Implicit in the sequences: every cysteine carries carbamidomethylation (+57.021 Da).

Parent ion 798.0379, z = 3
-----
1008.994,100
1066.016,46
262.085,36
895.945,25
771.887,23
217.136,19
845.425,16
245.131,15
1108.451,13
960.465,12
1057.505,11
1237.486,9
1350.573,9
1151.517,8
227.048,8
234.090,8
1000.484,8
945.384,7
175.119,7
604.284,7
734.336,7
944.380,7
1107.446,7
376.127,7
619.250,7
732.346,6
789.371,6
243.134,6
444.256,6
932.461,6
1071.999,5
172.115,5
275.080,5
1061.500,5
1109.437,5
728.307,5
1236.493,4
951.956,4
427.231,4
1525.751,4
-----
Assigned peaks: 175.119 y1 +R, 444.256 y4 +PTA, 604.284 y5 +C, 732.346 y6 +Q, 845.425 y7 +L, 932.461 y8 +S, 1061.500 y9 +E, 771.887 y13^2, 895.945 y15^2 +TF, 960.465 y16^2 +E, 1008.994 y17^2 +P, 1066.016 y18^2 +N, 262.085 b2 +TC, 376.127 b3 +N, 427.231 y4-NH3, 1525.751 y13-NH3, 951.956 y16-NH3^2, 1000.484 y17-NH3^2, 1057.505 y18-NH3^2, 234.090 a2, 275.080 CN internal
Shortlist: {"TCNPETFPLRN(deam)ESLQCPTAR": "95%"}
Modified residues: deamidation on N11 | Elemental formula: C99H158N30O35S2 | Calculated mass: 2391.0947 Da | Precursor mass error: -1.2 ppm | Explained intensity: 69% | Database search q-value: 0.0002 | Protein's organism: Mus musculus | Order not fixed by the main ion series: T1-C2, T6-F7, P8-N11, P17-A19

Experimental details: Species sampled: Mus musculus. Experimental condition: genotype: wild type. Enzyme: trypsin. Acquired on Q Exactive Plus with HCD.